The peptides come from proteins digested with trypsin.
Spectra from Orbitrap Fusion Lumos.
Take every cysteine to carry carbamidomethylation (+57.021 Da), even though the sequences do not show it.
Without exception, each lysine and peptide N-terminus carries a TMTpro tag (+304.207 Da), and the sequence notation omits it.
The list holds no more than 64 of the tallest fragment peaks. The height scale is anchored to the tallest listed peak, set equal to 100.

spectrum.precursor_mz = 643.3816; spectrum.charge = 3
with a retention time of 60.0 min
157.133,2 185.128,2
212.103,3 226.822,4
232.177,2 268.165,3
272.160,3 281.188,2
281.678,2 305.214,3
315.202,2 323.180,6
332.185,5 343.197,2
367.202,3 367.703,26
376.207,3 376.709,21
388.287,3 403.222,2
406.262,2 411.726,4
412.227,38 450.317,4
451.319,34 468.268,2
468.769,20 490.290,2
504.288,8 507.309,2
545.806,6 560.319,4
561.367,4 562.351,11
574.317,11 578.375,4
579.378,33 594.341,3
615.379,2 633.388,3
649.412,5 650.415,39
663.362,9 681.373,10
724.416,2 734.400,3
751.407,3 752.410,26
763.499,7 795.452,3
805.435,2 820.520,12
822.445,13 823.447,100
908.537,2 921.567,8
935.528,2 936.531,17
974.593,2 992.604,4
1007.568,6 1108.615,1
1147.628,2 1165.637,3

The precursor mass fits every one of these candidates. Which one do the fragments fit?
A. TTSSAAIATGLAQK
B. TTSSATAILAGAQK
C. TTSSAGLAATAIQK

The answer is A.

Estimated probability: 0.99
Matched peaks: 823.447: b6, 650.415: y3, 451.319: y1, 579.378: y2, 752.410: b5, 936.531: b7, 820.520: y5, 562.351: y2-NH3, 681.373: b4, 663.362: b4-H2O, 921.567: y6, 763.499: y4, 1007.568: b8, 561.367: y2-H2O, 992.604: y7, 734.400: b5-H2O, 594.341: b3, 633.388: y3-NH3, 305.214: tag ion, 272.160: int. TGL, 795.452: a6, 1165.637: b10, 343.197: int. SAAI, 507.309: b2, 185.128: int. AI, 615.379: y10-H2O^2+, 406.262: b1, 724.416: a5, 805.435: b6-H2O, 281.678: y2-NH3^2+, 1147.628: b10-H2O, 908.537: a7, 974.593: y7-H2O, 157.133: int. AI-CO, 1108.615: b9